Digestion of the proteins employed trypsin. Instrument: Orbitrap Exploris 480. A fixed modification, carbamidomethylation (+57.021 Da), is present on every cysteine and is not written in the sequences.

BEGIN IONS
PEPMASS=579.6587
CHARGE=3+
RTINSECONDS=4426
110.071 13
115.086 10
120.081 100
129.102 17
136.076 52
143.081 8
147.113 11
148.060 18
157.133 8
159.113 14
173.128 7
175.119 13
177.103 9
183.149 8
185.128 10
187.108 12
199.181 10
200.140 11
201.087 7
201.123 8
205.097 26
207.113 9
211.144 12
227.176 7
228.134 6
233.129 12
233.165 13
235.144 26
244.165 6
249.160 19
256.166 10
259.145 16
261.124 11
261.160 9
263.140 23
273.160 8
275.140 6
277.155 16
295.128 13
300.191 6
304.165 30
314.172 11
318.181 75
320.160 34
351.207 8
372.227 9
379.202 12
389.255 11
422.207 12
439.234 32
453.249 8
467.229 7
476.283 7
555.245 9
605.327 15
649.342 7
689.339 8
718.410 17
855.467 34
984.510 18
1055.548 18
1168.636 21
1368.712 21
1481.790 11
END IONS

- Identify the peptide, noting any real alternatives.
  AALLAELAEHLELSTR (very strong)

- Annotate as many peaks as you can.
  110.071 is imm H; 115.086 is a2; 143.081 is b2; 175.119 is y1; 256.166 is b3; 314.172 is LAE internal; 476.283 is y4; 605.327 is y5; 649.342 is y11++; 718.410 is y6; 855.467 is y7; 984.510 is y8; 1055.548 is y9; 1168.636 is y10; 1368.712 is y12; 1481.790 is y13

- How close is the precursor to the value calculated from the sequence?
  The error is +4.3 ppm relative to the theoretical m/z of 579.6562.

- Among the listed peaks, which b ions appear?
  b2 and b3.

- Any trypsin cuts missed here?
  No missed sites.